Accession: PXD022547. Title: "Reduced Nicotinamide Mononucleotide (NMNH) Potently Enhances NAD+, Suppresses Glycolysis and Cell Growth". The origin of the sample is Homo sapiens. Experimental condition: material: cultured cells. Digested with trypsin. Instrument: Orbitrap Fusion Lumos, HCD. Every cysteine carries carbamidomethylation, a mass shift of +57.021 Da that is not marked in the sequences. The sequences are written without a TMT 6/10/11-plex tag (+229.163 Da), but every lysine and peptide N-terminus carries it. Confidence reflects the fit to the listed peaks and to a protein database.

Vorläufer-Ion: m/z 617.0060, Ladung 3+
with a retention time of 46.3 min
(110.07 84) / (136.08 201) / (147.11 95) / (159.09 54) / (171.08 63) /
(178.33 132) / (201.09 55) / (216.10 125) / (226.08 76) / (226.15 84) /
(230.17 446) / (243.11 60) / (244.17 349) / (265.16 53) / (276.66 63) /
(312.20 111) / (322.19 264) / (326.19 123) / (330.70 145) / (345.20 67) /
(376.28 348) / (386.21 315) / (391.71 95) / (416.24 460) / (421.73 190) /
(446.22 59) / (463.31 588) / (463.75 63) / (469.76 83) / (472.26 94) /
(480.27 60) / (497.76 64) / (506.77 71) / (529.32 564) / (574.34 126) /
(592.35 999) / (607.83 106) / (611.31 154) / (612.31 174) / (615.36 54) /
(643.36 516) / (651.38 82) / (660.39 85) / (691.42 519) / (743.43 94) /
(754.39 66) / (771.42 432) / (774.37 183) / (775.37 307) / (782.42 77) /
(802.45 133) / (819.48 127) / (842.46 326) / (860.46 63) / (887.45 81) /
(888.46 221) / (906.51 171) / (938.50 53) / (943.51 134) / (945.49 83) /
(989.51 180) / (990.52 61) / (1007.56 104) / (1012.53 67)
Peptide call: DALNQATSQVESK - 99%
PTMs: only the fixed ones | Theoretical neutral mass: 1847.9995 Da | Precursor error: -1.8 ppm | Share of listed intensity explained: 57% | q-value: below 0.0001 | Protein match: Ribosome-binding protein 1 (RRBP1, Q9P2E9) | Location: 807-819 | Species: Homo sapiens | Observed mass: 1847.996 Da
Matched peaks: y1 = 376.28; y2 = 463.31; y3 = 592.35; y4 = 691.42; y5 = 819.48; y6 = 906.51; y7 = 1007.56; b1 = 345.20; b2 = 416.24; b3 = 529.32; b4 = 643.36; b5 = 771.42; b6 = 842.46; b7 = 943.51; y3-H2O = 574.34; y5-NH3 = 802.45; b5-NH3 = 754.39; b8-H2O = 1012.53; a4 = 615.36; a5 = 743.43; SQ internal = 216.10; NQ internal = 243.11; whole tag = 230.17